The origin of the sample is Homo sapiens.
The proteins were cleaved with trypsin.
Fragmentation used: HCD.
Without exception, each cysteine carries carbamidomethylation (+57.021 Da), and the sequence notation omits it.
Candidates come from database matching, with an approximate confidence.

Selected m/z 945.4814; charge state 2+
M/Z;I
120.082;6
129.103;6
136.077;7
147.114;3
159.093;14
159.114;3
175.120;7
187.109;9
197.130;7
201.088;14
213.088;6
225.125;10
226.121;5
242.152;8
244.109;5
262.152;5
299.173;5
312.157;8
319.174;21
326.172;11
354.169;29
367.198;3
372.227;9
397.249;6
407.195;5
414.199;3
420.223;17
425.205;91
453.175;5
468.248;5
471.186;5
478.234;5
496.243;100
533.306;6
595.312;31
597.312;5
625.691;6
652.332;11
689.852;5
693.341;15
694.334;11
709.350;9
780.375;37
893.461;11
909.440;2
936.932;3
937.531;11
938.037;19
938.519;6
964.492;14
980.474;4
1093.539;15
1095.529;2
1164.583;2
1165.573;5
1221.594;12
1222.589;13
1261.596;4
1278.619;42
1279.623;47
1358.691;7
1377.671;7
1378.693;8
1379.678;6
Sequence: QLEAAVGGAQ(+0.98)ALSCLTGSR (99%)
Chemical formula: C77H132N24O29S
Intensity explained: 72%
Bonds covered: 15 of 18
Protein: Xylulose kinase (XYLB, O75191)
Taxon: Homo sapiens
Measured neutral mass: 1888.948 Da
Order taken from the database: Q1-L2, E3-A5
Annotation: 175.120 [y1], 201.088 [internal-EA], 225.125 [b2-NH3], 242.152 [b2], 262.152 [y2], 299.173 [internal-AAVG], 319.174 [y3], 354.169 [b3-NH3], 420.223 [y4], 425.205 [b4-NH3], 496.243 [b5-NH3], 533.306 [y5], 595.312 [b6-NH3], 652.332 [b7-NH3], 693.341 [y6], 709.350 [b8-NH3], 780.375 [y7], 893.461 [y8], 909.440 [b10-NH3], 964.492 [y9], 980.474 [b11-NH3], 1093.539 [y10], 1164.583 [y11], 1221.594 [y12], 1222.589 [y12 iso1], 1261.596 [y13-NH3], 1278.619 [y13], 1279.623 [y13 iso1], 1377.671 [y14]